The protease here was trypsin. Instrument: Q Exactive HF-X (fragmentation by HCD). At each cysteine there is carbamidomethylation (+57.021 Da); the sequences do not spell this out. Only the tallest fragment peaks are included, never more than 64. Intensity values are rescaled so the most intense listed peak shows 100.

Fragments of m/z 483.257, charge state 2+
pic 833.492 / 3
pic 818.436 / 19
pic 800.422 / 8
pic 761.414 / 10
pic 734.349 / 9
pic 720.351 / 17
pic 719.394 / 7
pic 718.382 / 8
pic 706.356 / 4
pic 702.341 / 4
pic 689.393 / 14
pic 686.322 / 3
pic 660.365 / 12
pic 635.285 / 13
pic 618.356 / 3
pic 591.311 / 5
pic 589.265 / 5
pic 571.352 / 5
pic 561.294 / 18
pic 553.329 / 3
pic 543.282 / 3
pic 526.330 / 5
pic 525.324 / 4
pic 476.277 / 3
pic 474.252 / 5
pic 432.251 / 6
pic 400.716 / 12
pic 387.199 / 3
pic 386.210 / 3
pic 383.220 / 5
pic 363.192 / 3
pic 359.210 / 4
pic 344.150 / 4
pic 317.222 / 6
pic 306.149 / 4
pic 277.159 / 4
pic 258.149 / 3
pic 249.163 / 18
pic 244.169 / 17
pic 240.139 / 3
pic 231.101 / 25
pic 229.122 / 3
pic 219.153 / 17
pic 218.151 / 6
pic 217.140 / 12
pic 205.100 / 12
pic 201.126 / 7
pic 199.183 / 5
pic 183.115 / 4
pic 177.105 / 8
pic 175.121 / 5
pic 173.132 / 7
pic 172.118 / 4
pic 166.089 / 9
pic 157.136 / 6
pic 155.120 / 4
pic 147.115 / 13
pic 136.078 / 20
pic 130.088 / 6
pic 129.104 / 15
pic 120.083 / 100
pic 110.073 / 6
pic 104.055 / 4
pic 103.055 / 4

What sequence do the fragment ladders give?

The precursor has m/z 483.257 and charge 2+, which gives a neutral mass of 964.499 Da.

Take water plus a proton (19.018) as the start and read the y series from the C-terminus:
y1 147.115: +128.097 = K
y2 218.151: +71.036 = A
y3 317.222: +99.071 = V
y4 432.251: +115.029 = D
y5 561.294: +129.043 = E
y6 660.365: +99.071 = V
y7 761.414: +101.049 = T
y8 818.436: +57.022 = G
Spacing between the final y ion and MH+: 147.07 = F

In the b series, reading runs from the N-terminus and begins at a proton (1.007):
b2 205.100: +204.093 = a gap, perhaps F + G
b3 306.149: +101.049 = T

This spectrum was matched to FGTVEDVAK, which has a computed mass of 964.487 Da.

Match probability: 99%
Ion assignments: 120.083 [Imm-F], 129.104 [y1-H2O], 130.088 [y1-NH3], 147.115 [y1], 177.105 [a2], 201.126 [y2-NH3], 205.100 [b2], 218.151 [y2], 229.122 [internal VE], 240.139 [internal GTV-H2O], 258.149 [internal GTV], 306.149 [b3], 317.222 [y3], 344.150 [internal VED], 400.716 [y8-H2O 2+], 432.251 [y4], 474.252 [parent-H2O 2+], 543.282 [y5-H2O], 561.294 [y5], 660.365 [y6], 761.414 [y7], 800.422 [y8-H2O], 818.436 [y8]